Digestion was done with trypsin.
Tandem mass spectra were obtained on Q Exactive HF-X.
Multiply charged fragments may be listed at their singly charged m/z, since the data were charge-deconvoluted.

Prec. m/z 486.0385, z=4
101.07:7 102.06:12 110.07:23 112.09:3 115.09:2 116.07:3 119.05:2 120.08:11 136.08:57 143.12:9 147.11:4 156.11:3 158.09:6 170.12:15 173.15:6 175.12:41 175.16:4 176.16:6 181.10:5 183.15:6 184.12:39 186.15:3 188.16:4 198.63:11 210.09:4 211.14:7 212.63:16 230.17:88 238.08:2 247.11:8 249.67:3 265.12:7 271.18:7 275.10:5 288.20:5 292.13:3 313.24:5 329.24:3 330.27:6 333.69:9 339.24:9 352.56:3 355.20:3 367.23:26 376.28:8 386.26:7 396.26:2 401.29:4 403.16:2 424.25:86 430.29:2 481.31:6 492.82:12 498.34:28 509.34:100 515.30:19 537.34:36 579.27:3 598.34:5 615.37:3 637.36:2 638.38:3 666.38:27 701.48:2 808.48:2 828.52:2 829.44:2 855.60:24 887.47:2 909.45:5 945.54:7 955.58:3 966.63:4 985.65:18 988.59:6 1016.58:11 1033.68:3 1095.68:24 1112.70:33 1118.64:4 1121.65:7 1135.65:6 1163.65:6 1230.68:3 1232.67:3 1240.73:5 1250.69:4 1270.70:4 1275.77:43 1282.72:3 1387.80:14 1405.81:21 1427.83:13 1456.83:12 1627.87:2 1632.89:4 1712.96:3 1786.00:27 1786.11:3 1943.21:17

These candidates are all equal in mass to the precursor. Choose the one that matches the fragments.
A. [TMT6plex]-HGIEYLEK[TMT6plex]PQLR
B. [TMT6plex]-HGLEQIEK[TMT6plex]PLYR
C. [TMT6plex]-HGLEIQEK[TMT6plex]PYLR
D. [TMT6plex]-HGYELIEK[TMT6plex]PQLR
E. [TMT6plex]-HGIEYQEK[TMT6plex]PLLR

Candidate E. Matched b and y ions stand at 13 for A, 10 for B, 11 for C, 8 for D and 18 for E.

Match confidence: 0.99
Explained peaks: 101.07 -> immonium Q | 102.06 -> immonium E | 110.07 -> immonium H | 112.09 -> immonium R-NH3 | 136.08 -> immonium Y | 158.09 -> y1-NH3 | 175.12 -> y1 | 183.15 -> int(PL-CO) | 184.12 -> b1^2 | 211.14 -> int(PL) | 212.63 -> b2^2 | 230.17 -> whole tag | 249.67 -> y4^2 | 271.18 -> y2-NH3 | 288.20 -> y2 | 292.13 -> int(YQ) | 333.69 -> b4^2 | 339.24 -> a1 | 367.23 -> b1 | 396.26 -> a2 | 401.29 -> y3 | 424.25 -> b2 | 481.31 -> y4-NH3 | 492.82 -> y6^2 | 498.34 -> y4 | 509.34 -> a3 | 537.34 -> b3 | 615.37 -> int(QEK[TMT6plex]) | 638.38 -> y8^2 | 666.38 -> b4 | 829.44 -> b5 | 855.60 -> y5 | 966.63 -> y6-H2O | 1095.68 -> y7-NH3 | 1112.70 -> y7 | 1275.77 -> y8